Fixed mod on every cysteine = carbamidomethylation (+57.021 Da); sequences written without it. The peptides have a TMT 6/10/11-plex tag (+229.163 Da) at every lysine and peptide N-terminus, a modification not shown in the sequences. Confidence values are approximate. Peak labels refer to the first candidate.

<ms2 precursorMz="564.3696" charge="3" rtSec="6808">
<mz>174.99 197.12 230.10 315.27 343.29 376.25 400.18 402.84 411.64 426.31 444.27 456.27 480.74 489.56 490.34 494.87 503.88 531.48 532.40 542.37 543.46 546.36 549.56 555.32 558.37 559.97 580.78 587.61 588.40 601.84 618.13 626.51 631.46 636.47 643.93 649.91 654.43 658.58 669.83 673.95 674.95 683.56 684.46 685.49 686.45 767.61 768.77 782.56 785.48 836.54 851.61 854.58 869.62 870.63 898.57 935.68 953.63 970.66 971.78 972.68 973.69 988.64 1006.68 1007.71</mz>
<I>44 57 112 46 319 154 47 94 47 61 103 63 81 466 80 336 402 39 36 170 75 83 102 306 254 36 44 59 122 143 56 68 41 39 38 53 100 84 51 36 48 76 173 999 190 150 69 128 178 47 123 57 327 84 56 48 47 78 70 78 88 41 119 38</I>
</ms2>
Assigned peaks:
y1 +K	376.25
y2 +L	489.56
y3 +V	588.40
y4 +P	685.49
y11++	674.95
b1 +L	343.29
b2 +I	456.27
b4 +GL	626.51
b5 +G	683.56
b6 +V	782.56
b7 +S	869.62
b8 +H	1006.68
b8++	503.88
b10++ +PV	601.84
b11++ +L	658.58
b7-H2O	851.61
b7-H2O++	426.31
b8-H2O	988.64
b8-H2O++	494.87
a1	315.27
parent-H2O+++	558.37
y4 M+1	686.45
b7 M+1	870.63
b8 M+1	1007.71
Top candidate: LIGLGVSHPVLK (99%)
Backbone bonds with an ion: 10 of 11
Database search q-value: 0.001
From protein: Cytochrome b-c1 complex subunit 2, mitochondrial (UQCRC2, P22695)
Neutral mass: 1690.087 Da
Cleavage: one end was not made by the enzyme
Order not fixed by the main ion series: G3-L4

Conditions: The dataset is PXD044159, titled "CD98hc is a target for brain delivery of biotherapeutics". The biological source of the sample is Homo sapiens. The peptides come from proteins digested with trypsin. Mass spectrometer Orbitrap Fusion, fragmentation CID. Fragment tolerance: 0.5 m/z.